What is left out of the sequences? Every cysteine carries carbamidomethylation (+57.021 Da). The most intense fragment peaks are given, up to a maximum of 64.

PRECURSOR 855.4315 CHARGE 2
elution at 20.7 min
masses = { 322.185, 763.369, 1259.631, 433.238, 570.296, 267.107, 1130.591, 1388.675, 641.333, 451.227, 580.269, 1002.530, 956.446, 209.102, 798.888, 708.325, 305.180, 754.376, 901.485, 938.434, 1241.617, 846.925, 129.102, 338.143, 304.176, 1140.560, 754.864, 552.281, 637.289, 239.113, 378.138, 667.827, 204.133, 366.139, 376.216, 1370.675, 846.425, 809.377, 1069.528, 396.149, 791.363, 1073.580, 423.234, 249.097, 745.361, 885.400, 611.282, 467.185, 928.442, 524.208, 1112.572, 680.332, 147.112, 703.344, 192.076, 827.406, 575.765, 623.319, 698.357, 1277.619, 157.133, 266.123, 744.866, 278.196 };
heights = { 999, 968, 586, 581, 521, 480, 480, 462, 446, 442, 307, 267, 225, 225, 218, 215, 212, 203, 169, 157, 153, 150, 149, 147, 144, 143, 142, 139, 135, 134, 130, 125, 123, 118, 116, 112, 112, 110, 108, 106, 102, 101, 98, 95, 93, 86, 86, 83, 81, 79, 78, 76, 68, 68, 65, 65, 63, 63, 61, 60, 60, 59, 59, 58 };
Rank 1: IAHEEGATFIAHGATGK
Est. probability: 99%
Formula: C75H116N22O24 | Monoisotopic mass: 1708.8533 Da | Mass error: -2.8 ppm | Cleavages seen: 16 of 16 | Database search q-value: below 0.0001 | Precursor neutral mass: 1708.848 Da
What each peak is: 147.112 (y1 +K), 204.133 (y2 +G), 305.180 (y3 +T), 376.216 (y4 +A), 433.238 (y5 +G), 570.296 (y6 +H), 641.333 (y7 +A), 901.485 (y9 +FI), 1002.530 (y10 +T), 1130.591 (y12 +GA), 1259.631 (y13 +E), 1388.675 (y14 +E), 763.369 (y15^2 +H), 798.888 (y16^2 +A), 322.185 (b3 +IAH), 451.227 (b4 +E), 580.269 (b5 +E), 637.289 (b6 +G), 708.325 (b7 +A), 809.377 (b8 +T), 956.446 (b9 +F), 1069.528 (b10 +I), 1140.560 (b11 +A), 1277.619 (b12 +H), 667.827 (b13^2 +G), 703.344 (b14^2 +A), 129.102 (y1-18), 552.281 (y6-18), 623.319 (y7-18), 1112.572 (y12-18), 1241.617 (y13-18), 304.176 (b3-18), 791.363 (b8-18), 938.434 (b9-18), 744.866 (b15-18^2), 157.133 (a2), 423.234 (a4), 680.332 (a7), 928.442 (a9), 846.425 (precursor-18^2), 209.102 (int(AH)), 239.113 (int(HE-28)), 249.097 (int(HE-18)), 266.123 (int(AHG)), 267.107 (int(HE)), 338.143 (int(AHE)), 378.138 (int(HEE-18)), 396.149 (int(HEE)), 467.185 (int(AHEE)), 745.361 (b15-18^2 13C), 846.925 (precursor-18^2 13C)

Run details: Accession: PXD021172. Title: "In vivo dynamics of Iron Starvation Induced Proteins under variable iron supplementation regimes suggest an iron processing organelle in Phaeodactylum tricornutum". The sample under study is from Phaeodactylum tricornutum. Sample conditions: material: cells. The proteins had been digested by trypsin. Instrument | Q Exactive Plus.